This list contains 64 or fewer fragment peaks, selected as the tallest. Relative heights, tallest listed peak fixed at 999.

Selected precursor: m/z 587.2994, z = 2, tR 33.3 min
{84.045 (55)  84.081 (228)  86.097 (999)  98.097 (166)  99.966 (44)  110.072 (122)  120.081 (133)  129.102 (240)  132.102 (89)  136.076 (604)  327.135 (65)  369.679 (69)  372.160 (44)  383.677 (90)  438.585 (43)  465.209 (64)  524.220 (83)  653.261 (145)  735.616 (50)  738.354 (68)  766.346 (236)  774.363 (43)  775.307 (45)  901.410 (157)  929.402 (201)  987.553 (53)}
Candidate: HRDDELYIL
Assignment confidence: near certain, 98%
Formula: C52H80N14O17 | Theoretical neutral mass: 1172.5826 Da | Share of listed intensity explained: 72% | Backbone bonds with an ion: 5 of 8 | Neutral mass: 1172.584 Da | Order not shown by the fragments: H1-D4
Peak annotations: immonium E-H2O at 84.045 | immonium L/I at 86.097 | immonium H at 110.072 | y1 at 132.102 | immonium Y at 136.076 | b5++ at 327.135 | b6++ at 383.677 | b7++ at 465.209 | b4 at 524.220 | b5 at 653.261 | a6 at 738.354 | b6 at 766.346 | a7 at 901.410 | b7 at 929.402

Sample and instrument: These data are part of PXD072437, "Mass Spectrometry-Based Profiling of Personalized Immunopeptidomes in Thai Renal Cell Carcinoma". Sample: Homo sapiens. Recorded for this sample: material: kidney tumour tissue; clinical group: renal cell carcinoma; extract: HLA class I immunopeptides (W6/32 immunoprecipitation); fraction: 5. Digestion: none; peptides measured without protease treatment. Data acquired on Q Exactive HF.